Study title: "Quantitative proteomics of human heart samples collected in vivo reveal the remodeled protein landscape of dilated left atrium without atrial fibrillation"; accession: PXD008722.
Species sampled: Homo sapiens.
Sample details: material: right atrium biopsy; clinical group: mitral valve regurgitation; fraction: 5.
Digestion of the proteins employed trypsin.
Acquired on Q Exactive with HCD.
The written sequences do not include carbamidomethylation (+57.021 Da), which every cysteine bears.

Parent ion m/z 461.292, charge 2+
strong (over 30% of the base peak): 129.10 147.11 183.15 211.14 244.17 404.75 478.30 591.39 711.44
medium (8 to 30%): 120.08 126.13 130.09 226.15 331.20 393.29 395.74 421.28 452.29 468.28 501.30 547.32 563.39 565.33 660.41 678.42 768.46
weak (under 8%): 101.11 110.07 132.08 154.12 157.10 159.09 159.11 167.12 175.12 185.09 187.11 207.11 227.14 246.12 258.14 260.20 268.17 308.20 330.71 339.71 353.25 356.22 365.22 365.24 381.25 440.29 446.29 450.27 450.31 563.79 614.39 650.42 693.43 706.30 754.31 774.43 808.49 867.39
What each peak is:
y(1): 147.11
y(2): 244.17
y(4): 501.30
y(5): 614.39
y(6): 711.44
y(6)++: 356.22
y(7): 808.49
y(7)++: 404.75
b(2): 211.14
b(3): 308.20
b(4): 421.28
b(6): 678.42
b(6)++: 339.71
y(1)-H2O: 129.10
y(1)-NH3: 130.09
y(2)-H2O: 226.15
y(2)-NH3: 227.14
b(6)-H2O: 660.41
b(6)-H2O++: 330.71
b(6)-NH3++: 331.20
a(2): 183.15
a(4): 393.29
a(6): 650.42
precursor-H2O++: 452.29
int(Q[Deamidated]K): 258.14
int(PIQ[Deamidated]K): 468.28
int(PPIQ[Deamidated]K): 565.33
Imm-K: 101.11
Sequence: LPPIQ[Deamidated]KPK (confidence 98%)
PTMs: deamidation on Q5
Elemental formula: C44H76N10O11
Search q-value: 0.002
Neutral mass: 920.569 Da
Order not fixed by the main ion series: Q5-K6